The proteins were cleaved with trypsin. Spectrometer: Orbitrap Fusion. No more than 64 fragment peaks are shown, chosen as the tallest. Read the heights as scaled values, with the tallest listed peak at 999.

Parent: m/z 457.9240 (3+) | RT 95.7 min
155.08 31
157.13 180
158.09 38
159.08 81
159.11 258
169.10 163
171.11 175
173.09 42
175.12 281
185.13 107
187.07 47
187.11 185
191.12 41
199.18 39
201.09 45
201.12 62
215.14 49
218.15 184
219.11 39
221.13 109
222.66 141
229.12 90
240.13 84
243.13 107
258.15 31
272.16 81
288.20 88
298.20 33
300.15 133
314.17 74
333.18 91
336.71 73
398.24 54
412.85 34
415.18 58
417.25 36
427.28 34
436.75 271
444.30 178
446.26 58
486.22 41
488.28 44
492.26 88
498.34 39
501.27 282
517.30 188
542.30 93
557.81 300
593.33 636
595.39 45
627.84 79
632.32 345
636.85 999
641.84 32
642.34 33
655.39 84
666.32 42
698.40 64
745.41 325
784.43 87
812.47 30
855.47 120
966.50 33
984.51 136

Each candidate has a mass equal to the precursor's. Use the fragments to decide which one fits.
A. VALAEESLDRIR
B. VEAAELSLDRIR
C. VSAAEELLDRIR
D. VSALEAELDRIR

VSALEAELDRIR (D).

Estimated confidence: 99%
Assigned peaks:
636.85	y11 2+
593.33	y10 2+
557.81	y9 2+
501.27	y8 2+
175.12	y1
436.75	y7 2+
159.11	a2
187.11	b2
157.13	int. AL-CO
444.30	y3
169.10	b2-H2O
222.66	y3 2+
984.51	y8-NH3
855.47	y7-NH3
185.13	int. AL
243.13	int. LE
542.30	y4-NH3
229.12	int. LD
288.20	y2
492.26	y8-H2O 2+
784.43	y6-NH3
240.13	b3-H2O
655.39	y5-NH3
159.08	int. SA
272.16	int. SAL
627.84	y11-H2O 2+
314.17	int. ALE
336.71	y5 2+
201.12	int. LD-CO
215.14	int. LE-CO
201.09	int. EA
173.09	int. EA-CO
158.09	y1-NH3
427.28	y3-NH3
258.15	b3
Likely co-fragmented peptide: GLLDALDAK, charge 2, m/z 458.26; its peaks: b2 171.11, y2 218.15, y3 333.18, y4 446.26, y5 517.30, y6 632.32, y7 745.41